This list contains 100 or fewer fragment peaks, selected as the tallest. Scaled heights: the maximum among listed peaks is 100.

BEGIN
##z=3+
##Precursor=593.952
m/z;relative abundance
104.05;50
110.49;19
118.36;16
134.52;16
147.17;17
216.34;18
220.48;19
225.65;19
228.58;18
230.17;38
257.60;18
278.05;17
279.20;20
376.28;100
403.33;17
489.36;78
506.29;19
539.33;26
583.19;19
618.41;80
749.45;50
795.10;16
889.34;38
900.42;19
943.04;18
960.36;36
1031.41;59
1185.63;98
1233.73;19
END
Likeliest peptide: DHSYQEEAAMELK[TMT6plex]
Confidence: 99%
Competing matches: none
Modified residues: a TMT 6/10/11-plex tag on K13; Molecular formula: C73[13C]4H119N18[15N]O27S; Calculated mass: 1778.8348 Da; Share of listed intensity explained: 50%; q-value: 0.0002; Residues the ladder does not order: D1-E7
Explained peaks: 104.05: imm. M, 230.17: cleaved tag, 376.28: y1, 489.36: y2, 618.41: y3, 749.45: y4, 889.34: b7, 1031.41: b9

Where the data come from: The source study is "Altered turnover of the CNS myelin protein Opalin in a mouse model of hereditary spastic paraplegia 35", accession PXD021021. The specimen is from Mus musculus. Myelin purified from brain by sucrose gradient; acetone precipitation, DTT reduction, acrylamide alkylation, trypsin digestion, TMTsixplex labelling, OFFGEL fractionation (12 fractions), StageTip desalting; Easy-nLC C18 60 min gradient, Orbitrap Velos HCD top10. The sample: material: brain myelin; mixed conditions: wild type and FA2H knockout at 6, 13 and 17 months. Proteins were subjected to digestion with trypsin. Mass spectrometer used: LTQ Orbitrap Velos. The software merged each recognised isotope cluster into one peak at charge 1.